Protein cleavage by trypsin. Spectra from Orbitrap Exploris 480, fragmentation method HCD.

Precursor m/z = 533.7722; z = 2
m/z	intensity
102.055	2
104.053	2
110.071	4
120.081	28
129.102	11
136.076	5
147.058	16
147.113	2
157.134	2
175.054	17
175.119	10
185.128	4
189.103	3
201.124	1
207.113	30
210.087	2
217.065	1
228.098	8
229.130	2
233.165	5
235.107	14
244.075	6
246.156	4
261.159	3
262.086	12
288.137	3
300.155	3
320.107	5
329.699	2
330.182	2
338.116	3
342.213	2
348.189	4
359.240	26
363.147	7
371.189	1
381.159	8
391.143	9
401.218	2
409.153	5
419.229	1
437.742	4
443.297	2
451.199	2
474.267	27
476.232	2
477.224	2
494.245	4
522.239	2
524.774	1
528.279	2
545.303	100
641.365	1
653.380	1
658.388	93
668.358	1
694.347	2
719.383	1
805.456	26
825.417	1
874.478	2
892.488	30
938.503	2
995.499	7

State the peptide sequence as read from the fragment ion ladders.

The precursor at m/z 533.7722 with charge 2+ has a neutral mass of 1065.530 Da.

Series: y; read from: C-terminus; start: water plus a proton (19.018):
y1 175.119: +156.101 = R
y2 246.156: +71.037 = A
y3 359.240: +113.084 = L/I
y4 474.267: +115.027 = D
y5 545.303: +71.036 = A
y6 658.388: +113.085 = L/I
y7 805.456: +147.068 = F
y8 892.488: +87.032 = S
y9 995.499: +103.011 = C
Gap from the last y ion to MH+: 71.04 = A

b ions read from the N-terminal end; the starting point is a proton (1.007):
b2 175.054: +174.047 = a gap that could be A + C, or S + S
b3 262.086: +87.032 = S
b4 409.153: +147.067 = F
b5 522.239: +113.086 = L/I

Matched peptide: ACSFLADLAR. Calculated mass: 1065.528 Da. These steps cannot tell L from I.

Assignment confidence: secure
Marked peaks:
| m/z | ion |
|---|---|
| 120.081 | imm(F) |
| 147.058 | a(2) |
| 157.134 | internal LA-CO |
| 175.054 | b(2) |
| 175.119 | y(1) |
| 185.128 | internal LA |
| 207.113 | internal SF-CO |
| 229.130 | y(2)-NH3 |
| 233.165 | internal FL-CO |
| 235.107 | internal SF |
| 244.075 | b(3)-H2O |
| 246.156 | y(2) |
| 261.159 | internal FL |
| 262.086 | b(3) |
| 300.155 | internal LAD |
| 320.107 | internal CSF-H2O |
| 329.699 | y(6)^2 |
| 330.182 | internal SFL-H2O |
| 338.116 | internal CSF |
| 342.213 | y(3)-NH3 |
| 348.189 | internal SFL |
| 359.240 | y(3) |
| 371.189 | internal ADLA |
| 381.159 | a(4) |
| 391.143 | b(4)-H2O |
| 409.153 | b(4) |
| 419.229 | internal SFLA |
| 437.742 | y(8)-H2O^2 |
| 451.199 | internal CSFL |
| 474.267 | y(4) |
| 494.245 | a(5) |
| 522.239 | b(5) |
| 528.279 | y(5)-NH3 |
| 545.303 | y(5) |
| 641.365 | y(6)-NH3 |
| 658.388 | y(6) |
| 805.456 | y(7) |
| 874.478 | y(8)-H2O |
| 892.488 | y(8) |
| 995.499 | y(9) |